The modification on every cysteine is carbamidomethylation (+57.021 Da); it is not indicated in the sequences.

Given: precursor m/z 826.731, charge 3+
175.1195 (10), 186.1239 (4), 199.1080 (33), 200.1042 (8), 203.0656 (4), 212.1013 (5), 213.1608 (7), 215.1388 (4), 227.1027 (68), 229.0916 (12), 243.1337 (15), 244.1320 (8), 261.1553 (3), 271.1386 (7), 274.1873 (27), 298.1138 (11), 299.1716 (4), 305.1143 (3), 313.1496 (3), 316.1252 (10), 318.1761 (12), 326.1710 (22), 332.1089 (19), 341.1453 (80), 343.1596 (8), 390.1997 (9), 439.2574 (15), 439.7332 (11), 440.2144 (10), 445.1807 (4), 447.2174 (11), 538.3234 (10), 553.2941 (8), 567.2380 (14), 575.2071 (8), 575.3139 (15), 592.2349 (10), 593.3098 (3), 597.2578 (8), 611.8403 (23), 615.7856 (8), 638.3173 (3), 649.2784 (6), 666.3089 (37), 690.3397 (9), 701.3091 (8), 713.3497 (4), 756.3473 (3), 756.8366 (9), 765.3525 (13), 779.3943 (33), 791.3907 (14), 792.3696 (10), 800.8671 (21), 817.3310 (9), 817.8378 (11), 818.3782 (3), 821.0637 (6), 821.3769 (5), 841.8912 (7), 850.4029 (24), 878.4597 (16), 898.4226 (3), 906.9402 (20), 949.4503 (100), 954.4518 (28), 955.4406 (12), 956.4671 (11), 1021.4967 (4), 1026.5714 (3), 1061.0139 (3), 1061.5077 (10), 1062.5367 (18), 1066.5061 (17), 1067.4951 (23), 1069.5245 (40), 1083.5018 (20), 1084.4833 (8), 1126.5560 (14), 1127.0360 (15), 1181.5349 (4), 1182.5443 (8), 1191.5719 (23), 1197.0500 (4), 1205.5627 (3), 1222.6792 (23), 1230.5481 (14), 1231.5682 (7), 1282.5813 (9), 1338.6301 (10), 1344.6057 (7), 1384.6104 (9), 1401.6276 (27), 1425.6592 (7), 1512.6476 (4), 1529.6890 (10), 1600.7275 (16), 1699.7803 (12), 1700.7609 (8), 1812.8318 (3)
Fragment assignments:
ion	m/z
a2	199.1080
int(AQ)	200.1042
int(NP)	212.1013
int(VI)	213.1608
b2	227.1027
y2-17	244.1320
y2	261.1553
int(VAQ)	299.1716
a3	313.1496
y3	318.1761
int(PEV)	326.1710
b3	341.1453
int(PEVI)	439.2574
int(NPEV)	440.2144
y4	447.2174
int(PEVIV)	538.3234
b5	567.2380
y5	575.3139
y10^2	615.7856
a6	638.3173
b6-17	649.2784
b6	666.3089
y6	690.3397
y12^2	701.3091
y19^3	713.3497
y13-18^2	756.3473
y13-17^2	756.8366
y13^2	765.3525
b7	779.3943
y7	791.3907
y14^2	800.8671
prec-17^3	821.0637
y15-17^2	841.8912
y15^2	850.4029
b8	878.4597
y16-17^2	898.4226
y16^2	906.9402
y8	954.4518
y17^2	956.4671
y19-17^2	1061.0139
y19^2	1069.5245
y9	1083.5018
y20^2	1126.5560
y21-17^2	1182.5443
y10	1230.5481
y11	1344.6057
y12-17	1384.6104
y12	1401.6276
y13-17	1512.6476
y13	1529.6890
y14	1600.7275
y15	1699.7803
Candidate: PENPEVIVAQGNFEYTDKEGNK, near certain
Calculated monoisotopic mass: 2477.1710 Da; Share of listed intensity explained: 58%; Bond coverage: 18 of 21; Species: Psylliodes chrysocephalus; Precursor neutral mass: 2477.171 Da

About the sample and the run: The origin of the sample is Psylliodes chrysocephalus. Sample details: material: whole body, adult females (pool of 4). Protein digestion was performed with trypsin. Measured on Q Exactive (HCD).